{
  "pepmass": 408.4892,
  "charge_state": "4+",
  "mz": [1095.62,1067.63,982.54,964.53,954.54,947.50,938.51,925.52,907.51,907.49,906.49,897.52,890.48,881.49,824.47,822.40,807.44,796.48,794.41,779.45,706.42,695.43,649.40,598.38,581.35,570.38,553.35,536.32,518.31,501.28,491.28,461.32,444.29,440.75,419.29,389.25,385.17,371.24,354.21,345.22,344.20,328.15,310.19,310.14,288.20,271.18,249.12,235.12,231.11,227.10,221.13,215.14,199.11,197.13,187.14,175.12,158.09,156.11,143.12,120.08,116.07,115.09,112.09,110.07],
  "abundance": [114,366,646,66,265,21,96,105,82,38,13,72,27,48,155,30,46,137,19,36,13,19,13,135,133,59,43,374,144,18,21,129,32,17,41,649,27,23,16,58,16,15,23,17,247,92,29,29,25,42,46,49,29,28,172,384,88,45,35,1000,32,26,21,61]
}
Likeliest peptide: [+304.2071]-RHPETGLFTLR
Probability: 99%
Monoisotopic mass: 1629.9276 Da
Mass error: +0.1 ppm
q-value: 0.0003
Organism: Mus musculus
Order taken from the database: none
Marked peaks:
- 110.07: imm. H
- 112.09: imm. R-NH3
- 120.08: imm. F
- 158.09: y1-NH3
- 175.12: y1
- 187.14: TL-CO internal
- 197.13: TL-H2O internal
- 199.11: PE-CO internal
- 215.14: TL internal
- 221.13: FT-CO internal
- 227.10: PE internal
- 231.11: FT-H2O internal
- 235.12: HP internal
- 249.12: FT internal
- 271.18: y2-NH3
- 288.20: y2
- 310.14: PET-H2O internal
- 328.15: PET internal
- 371.24: y3-H2O
- 385.17: PETG internal
- 389.25: y3
- 461.32: b1
- 518.31: y4-H2O
- 536.32: y4
- 570.38: a2
- 581.35: b2-NH3
- 598.38: b2
- 649.40: y5
- 695.43: b3
- 706.42: y6
- 796.48: a4
- 807.44: b4-NH3
- 824.47: b4
- 897.52: a5
- 907.51: b5-H2O
- 925.52: b5
- 954.54: a6
- 964.53: b6-H2O
- 982.54: b6
- 1067.63: a7
- 1095.62: b7

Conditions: This one is from Mus musculus. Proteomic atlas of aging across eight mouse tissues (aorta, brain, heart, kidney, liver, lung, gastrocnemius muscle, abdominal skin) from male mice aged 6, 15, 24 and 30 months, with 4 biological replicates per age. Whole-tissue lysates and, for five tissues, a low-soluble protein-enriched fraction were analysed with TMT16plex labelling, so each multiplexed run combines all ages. Recorded for this sample: strain: C57BL/6J; genotype: wild type; mixed in run: ages 6, 15, 24 and 30 months. The digesting enzyme was trypsin. Which instrument? Orbitrap Fusion Lumos.